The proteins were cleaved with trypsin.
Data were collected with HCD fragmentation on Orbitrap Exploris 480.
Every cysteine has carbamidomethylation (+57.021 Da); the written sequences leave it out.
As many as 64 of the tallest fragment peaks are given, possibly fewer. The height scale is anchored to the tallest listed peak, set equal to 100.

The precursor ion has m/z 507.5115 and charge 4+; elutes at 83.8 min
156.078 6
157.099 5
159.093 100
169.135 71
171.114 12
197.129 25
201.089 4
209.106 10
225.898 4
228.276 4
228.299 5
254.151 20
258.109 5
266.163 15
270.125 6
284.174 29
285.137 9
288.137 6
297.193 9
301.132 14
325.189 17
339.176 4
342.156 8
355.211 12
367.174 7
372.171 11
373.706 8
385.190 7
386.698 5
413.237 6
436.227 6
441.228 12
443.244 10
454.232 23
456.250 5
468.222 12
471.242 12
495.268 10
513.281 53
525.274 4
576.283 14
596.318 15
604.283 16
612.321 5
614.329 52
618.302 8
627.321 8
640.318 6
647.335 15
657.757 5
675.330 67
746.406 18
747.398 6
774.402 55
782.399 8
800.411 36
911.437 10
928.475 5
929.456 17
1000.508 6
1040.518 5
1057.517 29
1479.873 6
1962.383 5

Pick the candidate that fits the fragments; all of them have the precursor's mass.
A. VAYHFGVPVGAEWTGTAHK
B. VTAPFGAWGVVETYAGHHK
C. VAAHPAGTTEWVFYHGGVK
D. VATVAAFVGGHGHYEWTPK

Best fit: A

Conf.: 99%
Assignments:
ion	m/z
y2+	284.174
y3+	355.211
y5+	513.281
y6+	614.329
y7+	800.411
y8+	929.456
y10+	1057.517
y12++	627.321
b2+	171.114
b4+	471.242
b5+	618.302
b6+	675.330
b7+	774.402
b8++	436.227
y2-H2O+	266.163
y5-H2O+	495.268
y6-H2O+	596.318
y7-H2O+	782.399
y8-H2O+	911.437
a4+	443.244
a6+	647.335
a7+	746.406
int GV	157.099
int VP-CO	169.135
int VP	197.129
int AE	201.089
int AH	209.106
int GVP	254.151
int GAE	258.109
int WT-H2O	270.125
int HF	285.137
int WT	288.137
int YH	301.132
int PVGA	325.189
int HFG	342.156
int GTAH	367.174
int AYH	372.171
int HFGV	441.228
int PVGAE	454.232
int PVGAEW	640.318
immonium W	159.093